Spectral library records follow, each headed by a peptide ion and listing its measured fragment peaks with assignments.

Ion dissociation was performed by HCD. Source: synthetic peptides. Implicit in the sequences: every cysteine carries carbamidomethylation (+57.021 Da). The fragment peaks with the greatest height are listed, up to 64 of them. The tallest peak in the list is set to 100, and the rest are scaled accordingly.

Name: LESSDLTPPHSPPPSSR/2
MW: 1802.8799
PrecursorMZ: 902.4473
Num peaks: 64
110.071 2 imm. H
175.119 3 y_1
215.138 6 a_2
225.097 3 int. HS
226.155 3
235.118 2 int. PH
243.134 9 b_2
290.097 4 int. SSD
316.149 2 int. SDL
330.165 4 b_3
332.171 2 int. PPH
399.187 2 b_4-H2O
403.180 3 int. SSDL
419.140 3 int. ESSD
419.203 10 int. PPHS
423.714 6 y_8-H2O++
432.719 10 y_8++
446.235 4 y_4
468.209 2
472.242 2 y_9-H2O++
477.326 2
481.246 6 y_9++
486.220 5
496.207 2
504.232 4 a_5
514.215 5 b_5-H2O
520.765 6 y_10-H2O++
529.772 86 y_10++
532.225 8 b_5
543.287 10 y_5
580.299 8 y_11++
597.255 2
599.303 3
615.259 6
617.317 4 a_6
623.314 4 y_6-NH3
627.304 2 b_6-H2O
627.831 2 y_12-H2O++
633.271 3
640.341 75 y_6
645.309 3 b_6
710.346 3 y_7-NH3
727.373 22 y_7
728.361 9 b_14++
746.354 6 b_7
781.382 7 y_15++
843.409 2 b_8
864.428 7 y_8
884.430 4
893.443 12 prec-H2O++
961.484 21 y_9
1040.523 4 y_10-H2O
1041.518 5 y_10-NH3
1058.538 100 y_10
1077.522 5 b_10
1103.532 3
1104.532 4
1105.523 4
1136.557 3 a_11
1146.546 4 b_11-H2O
1159.585 18 y_11
1164.554 14 b_11
1272.660 4 y_12
1561.758 3 y_15
Reliability: almost certain

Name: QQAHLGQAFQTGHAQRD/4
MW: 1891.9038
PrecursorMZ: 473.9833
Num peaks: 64
110.071 27 imm. H
120.081 58 imm. F
129.066 11
165.102 7
186.087 12 int. GQ
187.144 22
191.118 9
209.103 19 int. AH
210.110 13
212.103 8
215.139 10
224.109 15 b_4-H2O++
240.097 14 b_2-NH3
257.125 11 b_2
276.133 10 int. FQ
290.145 8 y_2
309.160 9 b_6-H2O++
310.152 9 b_3-H2O
313.654 23 y_5++
318.170 6 b_6++
342.164 10 y_6++
373.191 15 b_7-H2O++
392.688 27 y_7++
408.710 16 b_8-H2O++
418.205 20 y_3
420.198 15 y_11+++
431.166 9
439.202 11
447.210 43 b_4-H2O
448.203 100 y_8-NH3++
456.717 16 y_8++
465.223 18 b_4
465.476 14
469.481 35 prec-H2O++++
469.731 41 prec-NH3++++
470.219 9
489.242 57 y_4
512.734 13
522.591 7 y_14+++
530.252 43 y_9++
533.286 7
546.268 9 y_15+++
561.280 20 b_5-NH3
565.771 40 y_10++
583.279 7
601.275 8
618.300 29 b_6-NH3
620.794 7 y_11-H2O++
621.290 17 y_11-NH3++
626.300 28 y_5
635.327 21 b_6
640.792 7
649.797 14 y_12-NH3++
658.311 31 y_12++
683.322 42 y_6
714.854 10 y_13++
732.404 16
733.396 15
746.358 28 b_7-NH3
784.370 55 y_7
817.398 19 b_8-NH3
895.402 7 y_8-NH3
912.429 17 y_8
1059.500 8 y_9
Reliability: almost certain